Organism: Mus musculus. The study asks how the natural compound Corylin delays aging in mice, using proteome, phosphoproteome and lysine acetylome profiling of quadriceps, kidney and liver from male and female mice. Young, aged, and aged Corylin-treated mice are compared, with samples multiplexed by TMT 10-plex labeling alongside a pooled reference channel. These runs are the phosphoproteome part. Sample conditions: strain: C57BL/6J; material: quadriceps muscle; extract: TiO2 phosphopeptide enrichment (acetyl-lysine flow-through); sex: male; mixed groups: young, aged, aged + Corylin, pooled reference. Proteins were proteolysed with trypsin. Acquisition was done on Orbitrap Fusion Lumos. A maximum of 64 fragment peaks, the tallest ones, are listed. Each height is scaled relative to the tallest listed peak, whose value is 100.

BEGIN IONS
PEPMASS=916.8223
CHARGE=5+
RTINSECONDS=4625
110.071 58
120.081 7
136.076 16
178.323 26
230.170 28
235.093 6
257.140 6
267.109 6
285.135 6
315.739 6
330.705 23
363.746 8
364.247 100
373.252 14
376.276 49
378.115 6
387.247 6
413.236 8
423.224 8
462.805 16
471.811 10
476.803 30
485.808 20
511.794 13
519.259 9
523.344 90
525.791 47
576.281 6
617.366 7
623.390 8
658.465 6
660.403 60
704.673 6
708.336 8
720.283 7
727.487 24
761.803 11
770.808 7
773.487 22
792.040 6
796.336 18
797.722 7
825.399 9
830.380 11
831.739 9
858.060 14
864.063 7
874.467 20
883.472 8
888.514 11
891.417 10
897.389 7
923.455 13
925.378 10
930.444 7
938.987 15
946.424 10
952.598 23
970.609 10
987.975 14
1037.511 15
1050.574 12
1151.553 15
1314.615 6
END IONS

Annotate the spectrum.
110.071: immonium H, 120.081: immonium F, 136.076: immonium Y, 230.170: tag ion, 257.140: int. HF-CO, 267.109: int. EH, 285.135: int. HF, 330.705: y3^2+, 364.247: b3-H3PO4^2+, 376.276: y1, 378.115: int. C(mmts)LD, 387.247: y4^2+, 413.236: b3^2+, 423.224: int. PPVE, 476.803: b5-H3PO4^2+, 519.259: y6^2+, 523.344: y2, 525.791: b5^2+, 576.281: y7^2+, 623.390: b8-H3PO4^2+, 658.465: b2, 660.403: y3, 704.673: b14^3+, 708.336: y9^2+, 727.487: b3-H3PO4, 773.487: y4, 792.040: b16^3+, 830.380: b17^3+, 864.063: b18^3+, 874.467: b12-H3PO4^2+, 888.514: y5, 923.455: b12^2+, 938.987: b13-H3PO4^2+, 946.424: y13^2+, 952.598: b5-H3PO4, 987.975: b13^2+, 1037.511: y6, 1050.574: b5, 1151.553: y7, 1314.615: y8

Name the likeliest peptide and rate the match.
(tmt)-AK(tmt)S(ph)PQPPVEEEDEHFDDTVVC(mmts)LDTYNC(mmts)DLHFK(tmt)
Confidence: 99%
Other contenders: nothing close

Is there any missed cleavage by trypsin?
1 in total, after K2.

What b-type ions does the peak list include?
b2, b3, b5, b12, b13, b14, b16, b17 and b18.

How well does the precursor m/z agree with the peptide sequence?
The calculated value is m/z 916.8213, and the resulting error is +1.1 ppm.

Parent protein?
Heterogeneous nuclear ribonucleoprotein U (Hnrnpu, Q8VEK3), residues 245 to 276.